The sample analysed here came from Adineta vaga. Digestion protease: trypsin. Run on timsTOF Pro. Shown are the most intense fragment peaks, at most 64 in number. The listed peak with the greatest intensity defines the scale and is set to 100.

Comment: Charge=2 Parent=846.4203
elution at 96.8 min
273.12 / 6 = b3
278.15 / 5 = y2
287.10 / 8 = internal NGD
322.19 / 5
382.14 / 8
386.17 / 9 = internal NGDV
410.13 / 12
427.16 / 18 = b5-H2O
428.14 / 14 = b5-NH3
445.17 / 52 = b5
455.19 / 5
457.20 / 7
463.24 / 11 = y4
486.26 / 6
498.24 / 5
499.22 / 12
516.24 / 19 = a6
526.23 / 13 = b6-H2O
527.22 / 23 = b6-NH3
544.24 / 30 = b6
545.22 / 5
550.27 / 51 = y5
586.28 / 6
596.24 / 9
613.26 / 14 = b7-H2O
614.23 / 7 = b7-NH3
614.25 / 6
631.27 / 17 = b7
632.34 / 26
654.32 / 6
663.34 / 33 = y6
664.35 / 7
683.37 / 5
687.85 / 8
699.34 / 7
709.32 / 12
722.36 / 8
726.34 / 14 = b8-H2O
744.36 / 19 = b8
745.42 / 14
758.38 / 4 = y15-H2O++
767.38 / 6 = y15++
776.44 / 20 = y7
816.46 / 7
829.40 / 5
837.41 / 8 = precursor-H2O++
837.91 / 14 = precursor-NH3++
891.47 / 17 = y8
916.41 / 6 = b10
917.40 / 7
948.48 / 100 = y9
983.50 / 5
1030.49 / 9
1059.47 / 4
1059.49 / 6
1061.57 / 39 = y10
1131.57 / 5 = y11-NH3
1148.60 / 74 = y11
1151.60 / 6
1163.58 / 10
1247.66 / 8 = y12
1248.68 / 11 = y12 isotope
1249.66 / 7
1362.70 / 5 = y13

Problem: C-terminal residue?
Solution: Lysine, written K.

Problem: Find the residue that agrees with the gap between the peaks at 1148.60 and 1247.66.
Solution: Taking the difference yields 99.06, in agreement with valine (V), residue mass 99.07.

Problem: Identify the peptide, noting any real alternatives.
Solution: SANGDVSIGDIISNAMK (99%)

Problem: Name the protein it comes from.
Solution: Heat shock protein 60 (EDS130_LOCUS11884, A0A814CMJ6, Adineta ricciae), residues 216 to 232; the same sequence is also encoded elsewhere (other genes: 9).

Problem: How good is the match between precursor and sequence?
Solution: By calculation the m/z is 846.4171, which means an error of +3.8 ppm.